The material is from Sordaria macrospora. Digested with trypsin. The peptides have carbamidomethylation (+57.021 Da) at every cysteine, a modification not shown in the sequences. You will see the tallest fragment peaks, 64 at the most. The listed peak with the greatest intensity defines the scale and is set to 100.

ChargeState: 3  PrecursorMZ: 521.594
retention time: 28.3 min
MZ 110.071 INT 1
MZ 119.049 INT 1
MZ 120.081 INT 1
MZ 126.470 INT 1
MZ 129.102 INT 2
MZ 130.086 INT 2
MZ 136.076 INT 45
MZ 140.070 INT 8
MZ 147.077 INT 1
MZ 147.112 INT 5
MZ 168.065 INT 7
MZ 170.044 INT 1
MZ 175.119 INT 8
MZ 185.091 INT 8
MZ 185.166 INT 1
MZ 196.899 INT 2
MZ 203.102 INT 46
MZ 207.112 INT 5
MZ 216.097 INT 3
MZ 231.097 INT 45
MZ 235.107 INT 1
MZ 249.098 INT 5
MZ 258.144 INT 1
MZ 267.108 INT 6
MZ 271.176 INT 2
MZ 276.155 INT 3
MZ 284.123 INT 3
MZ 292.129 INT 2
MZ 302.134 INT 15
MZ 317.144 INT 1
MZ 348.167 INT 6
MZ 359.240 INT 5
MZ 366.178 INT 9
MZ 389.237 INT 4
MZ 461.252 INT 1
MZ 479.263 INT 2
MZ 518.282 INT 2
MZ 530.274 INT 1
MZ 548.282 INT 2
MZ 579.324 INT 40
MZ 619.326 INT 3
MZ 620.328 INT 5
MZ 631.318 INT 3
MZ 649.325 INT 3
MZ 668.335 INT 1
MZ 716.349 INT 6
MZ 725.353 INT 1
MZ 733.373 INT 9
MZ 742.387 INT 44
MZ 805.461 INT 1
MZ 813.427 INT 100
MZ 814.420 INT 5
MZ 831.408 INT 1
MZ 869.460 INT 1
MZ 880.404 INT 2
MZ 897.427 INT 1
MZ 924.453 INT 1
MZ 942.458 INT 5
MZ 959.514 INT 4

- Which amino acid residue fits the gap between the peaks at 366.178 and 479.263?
  Difference 113.085, in line with leucine or isoleucine (L/I) (residue mass 113.084).

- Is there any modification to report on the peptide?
  No modifications to list.

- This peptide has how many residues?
  13 residues.

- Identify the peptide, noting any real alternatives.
  EHVLSTYNTELEK (99%)

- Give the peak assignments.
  {"147.112": "y1", "276.155": "y2", "389.237": "y3", "518.282": "y4", "619.326": "y5", "733.373": "y6", "267.108": "b2", "366.178": "b3", "479.263": "b4", "129.102": "y1-H2O", "130.086": "y1-NH3", "258.144": "y2-H2O", "716.349": "y6-NH3", "249.098": "b2-H2O", "348.167": "b3-H2O", "461.252": "b4-H2O", "548.282": "b5-H2O", "649.325": "b6-H2O", "110.071": "immonium H", "136.076": "immonium Y"}
Looks chimeric with: TEAYGYAIR, charge 2, m/z 522.26; its peaks: y1 175.119, b2 231.097, b3 302.134, y3 359.240, y5 579.324, y6 742.387, y7 813.427